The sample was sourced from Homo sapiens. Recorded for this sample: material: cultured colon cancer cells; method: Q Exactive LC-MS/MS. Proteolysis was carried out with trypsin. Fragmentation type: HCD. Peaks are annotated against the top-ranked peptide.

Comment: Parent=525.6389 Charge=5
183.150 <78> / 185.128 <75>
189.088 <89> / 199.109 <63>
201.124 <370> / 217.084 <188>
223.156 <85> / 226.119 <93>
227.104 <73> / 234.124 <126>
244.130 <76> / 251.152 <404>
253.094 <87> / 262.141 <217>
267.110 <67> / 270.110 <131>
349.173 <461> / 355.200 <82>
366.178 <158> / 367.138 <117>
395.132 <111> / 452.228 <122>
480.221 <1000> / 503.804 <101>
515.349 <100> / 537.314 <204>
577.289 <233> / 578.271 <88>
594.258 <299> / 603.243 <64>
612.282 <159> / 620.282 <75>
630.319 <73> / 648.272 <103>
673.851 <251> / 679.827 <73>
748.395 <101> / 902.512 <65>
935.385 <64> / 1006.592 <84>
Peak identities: y2 +DK (262.141); y3 +S (349.173); y5 +NM (594.258); b2 +LH (251.152); b3 +D (366.178); b4 +N (480.221); b16 3+ (620.282); y2-H2O (244.130); y6-NH3 (648.272); y9-NH3 (935.385); a2 (223.156); a4 (452.228); int(TD-CO) (189.088); int(TD) (217.084); int(HD) (253.094); int(EH) (267.110); int(HDN) (367.138)
Sequence: LHDNPLTDENKEHEADTANMSDK
Posterior probability: 0.90
Mods: none
Elemental formula: C106H166N32O44S
Monoisotopic mass: 2623.1456 Da
Precursor error: +4.7 ppm
Matched intensity: 56%
Neutral mass: 2623.158 Da